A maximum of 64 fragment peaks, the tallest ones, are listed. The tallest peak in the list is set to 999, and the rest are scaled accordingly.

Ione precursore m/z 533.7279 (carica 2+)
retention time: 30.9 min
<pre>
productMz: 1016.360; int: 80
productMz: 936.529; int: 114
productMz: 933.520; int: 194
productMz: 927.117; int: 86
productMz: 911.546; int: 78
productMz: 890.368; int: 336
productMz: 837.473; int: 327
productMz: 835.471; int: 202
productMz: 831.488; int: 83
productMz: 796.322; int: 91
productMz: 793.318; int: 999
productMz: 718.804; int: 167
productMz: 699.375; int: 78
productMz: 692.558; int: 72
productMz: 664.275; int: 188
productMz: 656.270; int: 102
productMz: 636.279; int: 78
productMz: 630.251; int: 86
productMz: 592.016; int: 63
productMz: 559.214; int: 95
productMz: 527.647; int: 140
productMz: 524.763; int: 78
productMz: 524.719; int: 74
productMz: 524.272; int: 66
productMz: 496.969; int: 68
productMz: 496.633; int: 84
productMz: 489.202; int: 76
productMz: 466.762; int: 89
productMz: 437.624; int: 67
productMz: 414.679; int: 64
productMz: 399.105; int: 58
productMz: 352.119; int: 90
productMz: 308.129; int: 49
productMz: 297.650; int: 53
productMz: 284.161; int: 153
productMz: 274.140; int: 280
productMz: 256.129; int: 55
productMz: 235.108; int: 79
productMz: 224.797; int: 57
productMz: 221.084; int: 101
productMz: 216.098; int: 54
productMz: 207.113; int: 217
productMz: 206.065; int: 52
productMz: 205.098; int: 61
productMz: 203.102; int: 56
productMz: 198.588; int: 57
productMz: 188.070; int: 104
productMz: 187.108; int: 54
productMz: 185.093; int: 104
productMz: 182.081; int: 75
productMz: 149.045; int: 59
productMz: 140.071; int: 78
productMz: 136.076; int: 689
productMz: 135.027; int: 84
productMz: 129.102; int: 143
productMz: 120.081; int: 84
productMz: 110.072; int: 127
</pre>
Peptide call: YAYHEEPSA, probability 98%
Molecular formula: C48H63N11O17 | Calculated mass: 1065.4403 Da | Precursor error: +0.9 ppm | Matched intensity: 46% | Backbone bonds with an ion: 5 of 8 | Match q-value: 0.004 | Protein's organism: Homo sapiens | Order not shown by the fragments: Y1-A2, Y3-E5
Peak identities: 274.140 (y3 +PSA), 235.108 (b2 +YA), 664.275 (b5 +YHE), 793.318 (b6 +E), 890.368 (b7 +P), 489.202 (b8++ +S), 256.129 (y3-H2O), 207.113 (a2), 636.279 (a5), 524.719 (prec-H2O++), 185.093 (internal PS), 559.214 (internal YHEE), 110.072 (imm H), 136.076 (imm Y)

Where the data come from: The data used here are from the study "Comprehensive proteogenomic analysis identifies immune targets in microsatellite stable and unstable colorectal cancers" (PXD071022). Sample origin: Homo sapiens. Sample details: material: primary tumor tissue (colon); clinical group: colorectal adenocarcinoma; extract: HLA class I peptides (W6/32 immunoprecipitation). The peptides were analyzed without enzymatic digestion. Which instrument? Orbitrap Ascend.